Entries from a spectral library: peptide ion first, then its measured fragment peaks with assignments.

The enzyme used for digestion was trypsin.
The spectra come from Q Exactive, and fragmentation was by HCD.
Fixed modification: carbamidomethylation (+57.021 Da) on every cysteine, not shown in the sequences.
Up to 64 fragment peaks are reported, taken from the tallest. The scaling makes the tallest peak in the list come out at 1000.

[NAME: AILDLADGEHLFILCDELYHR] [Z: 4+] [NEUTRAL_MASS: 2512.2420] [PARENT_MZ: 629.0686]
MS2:
175.119;445 = y1
183.112;243
185.128;891 = b2
199.180;133 = internal IL-28
201.123;1000 = internal LD-28
227.175;62 = internal IL
229.118;800 = internal LD
233.164;71 = internal LF-28
235.144;67
251.150;136 = internal HL
261.159;61 = internal LF
276.064;119 = internal CD
298.212;66 = b3
300.155;156 = internal DLA
312.177;331 = y2
324.130;169 = internal GEH
342.202;251 = internal ILD
350.182;71 = y5-18^2
367.233;62
389.148;61 = internal LCD
405.107;103 = internal CDE
413.239;139 = b4
437.213;92 = internal GEHL
439.156;163 = internal DGEH
475.241;552 = y3
482.199;81
496.716;163 = y7^2
510.194;168
524.245;69
552.240;165
553.257;126 = y8^2
584.281;90
588.325;422 = y4
595.283;111
623.277;299
663.315;81 = y16^3
697.364;83
699.307;110
699.358;91 = y5-18
717.366;430 = y5
736.361;110
738.304;93
770.346;202
808.406;138 = y12^2
812.391;119
823.392;62
832.393;542 = y6
851.388;222
883.429;369
901.436;179 = y14^2
958.951;233 = y15^2
964.473;102
992.424;865 = y7
994.474;319 = y16^2
994.971;423 = y16^2+i
996.517;164
998.452;202
1051.011;155 = y17^2
1105.508;656 = y8
1111.539;279
1218.592;312 = y9
1224.624;185
1365.661;528 = y10
1478.743;227 = y11
Estimated confidence: almost certain